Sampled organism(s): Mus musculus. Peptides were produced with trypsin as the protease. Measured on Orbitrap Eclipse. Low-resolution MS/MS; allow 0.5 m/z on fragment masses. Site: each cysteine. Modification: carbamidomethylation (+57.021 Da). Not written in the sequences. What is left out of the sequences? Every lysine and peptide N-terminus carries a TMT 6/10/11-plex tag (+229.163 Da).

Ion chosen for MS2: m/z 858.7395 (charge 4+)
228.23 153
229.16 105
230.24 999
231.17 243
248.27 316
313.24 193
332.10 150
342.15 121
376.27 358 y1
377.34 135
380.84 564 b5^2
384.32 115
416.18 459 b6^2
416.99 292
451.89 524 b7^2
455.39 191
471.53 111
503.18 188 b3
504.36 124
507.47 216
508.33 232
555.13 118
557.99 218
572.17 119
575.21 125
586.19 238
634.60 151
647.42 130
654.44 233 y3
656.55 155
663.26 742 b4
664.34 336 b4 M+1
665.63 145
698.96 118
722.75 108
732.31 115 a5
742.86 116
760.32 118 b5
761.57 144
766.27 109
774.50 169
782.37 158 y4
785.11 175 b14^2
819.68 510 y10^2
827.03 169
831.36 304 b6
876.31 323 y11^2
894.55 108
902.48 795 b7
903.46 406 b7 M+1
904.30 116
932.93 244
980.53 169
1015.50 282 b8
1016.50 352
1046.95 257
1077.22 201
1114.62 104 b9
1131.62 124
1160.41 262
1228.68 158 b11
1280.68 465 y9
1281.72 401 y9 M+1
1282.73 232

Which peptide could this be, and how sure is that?
SGECPAALVGGINLLLKPNTSVQFMK, 99%

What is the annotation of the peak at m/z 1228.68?
m/z 1228.68 is b11: the first 11 residues (SGECPAALVGG), charge 1+.

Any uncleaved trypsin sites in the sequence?
No, none.

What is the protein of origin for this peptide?
Fatty acid synthase (Fasn, P19096), residues 177 to 202.